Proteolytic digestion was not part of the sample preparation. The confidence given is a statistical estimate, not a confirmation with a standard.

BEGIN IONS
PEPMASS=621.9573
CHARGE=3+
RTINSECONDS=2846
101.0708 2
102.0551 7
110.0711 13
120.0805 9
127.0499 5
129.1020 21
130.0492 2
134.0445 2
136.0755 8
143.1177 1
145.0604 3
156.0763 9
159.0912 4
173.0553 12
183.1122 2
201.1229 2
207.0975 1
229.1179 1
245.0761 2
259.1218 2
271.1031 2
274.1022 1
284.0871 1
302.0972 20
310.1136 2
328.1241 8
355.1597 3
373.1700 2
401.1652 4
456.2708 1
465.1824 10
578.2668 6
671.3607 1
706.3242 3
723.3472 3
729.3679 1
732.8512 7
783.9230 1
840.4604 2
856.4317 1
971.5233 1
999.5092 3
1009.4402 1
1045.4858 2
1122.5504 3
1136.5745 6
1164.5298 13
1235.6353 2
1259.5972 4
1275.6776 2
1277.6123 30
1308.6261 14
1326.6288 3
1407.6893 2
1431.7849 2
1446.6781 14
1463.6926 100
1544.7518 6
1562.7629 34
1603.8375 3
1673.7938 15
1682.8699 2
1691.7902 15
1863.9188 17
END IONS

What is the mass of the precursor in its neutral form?
Take the m/z, subtract 1.00728, multiply what remains by 3, and you get 1862.850 Da.

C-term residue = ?
That is histidine (H).

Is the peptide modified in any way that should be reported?
Nope.

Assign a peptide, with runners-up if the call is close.
GDEVWLRMGNGALHGDH
Confidence: almost certain, 99%

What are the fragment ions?
102.06  imm E
110.07  imm H
127.05  y2-H2O 2+
145.06  a2
156.08  y1
159.09  imm W
173.06  b2
201.12  int. EV-CO
229.12  int. EV
245.08  int. DE
271.10  y2
274.10  a3
284.09  b3-H2O
302.10  b3
310.11  y3-H2O
328.12  y3
373.17  a4
401.17  b4
456.27  int. WLR
465.18  y4
578.27  y5
706.32  y7
723.35  y13-H2O 2+
856.43  b7
1164.53  y11
1259.60  y12-H2O
1277.61  y12
1446.68  y13-NH3
1463.69  y13
1544.75  y14-H2O
1562.76  y14
1673.79  y15-H2O
1691.79  y15

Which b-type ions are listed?
b2, b3, b4 and b7.

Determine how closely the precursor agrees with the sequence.
The calculated m/z is 621.9567, so the error is +1.0 ppm.